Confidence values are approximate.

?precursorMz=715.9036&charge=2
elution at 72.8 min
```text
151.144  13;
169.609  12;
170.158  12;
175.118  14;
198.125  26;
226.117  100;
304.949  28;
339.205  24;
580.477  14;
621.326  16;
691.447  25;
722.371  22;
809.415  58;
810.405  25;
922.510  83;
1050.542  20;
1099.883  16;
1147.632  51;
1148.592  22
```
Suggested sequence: LGIPQISTGELFR (99%)
Formula: C65H107N17O19
Backbone bonds with an ion: 7 of 12
Order not shown by the fragments: L1-I3, G9-F12
Peak assignments: 175.118 (y1+), 226.117 (PQ internal), 621.326 (y5+), 722.371 (y6+), 809.415 (y7+), 922.510 (y8+), 1050.542 (y9+), 1147.632 (y10+)

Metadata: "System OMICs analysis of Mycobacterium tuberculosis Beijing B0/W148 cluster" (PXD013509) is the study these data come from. Sample origin: Mycobacterium tuberculosis. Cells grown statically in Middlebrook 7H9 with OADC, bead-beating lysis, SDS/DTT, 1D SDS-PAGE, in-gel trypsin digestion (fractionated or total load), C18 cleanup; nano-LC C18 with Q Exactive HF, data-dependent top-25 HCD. The digest was prepared with trypsin.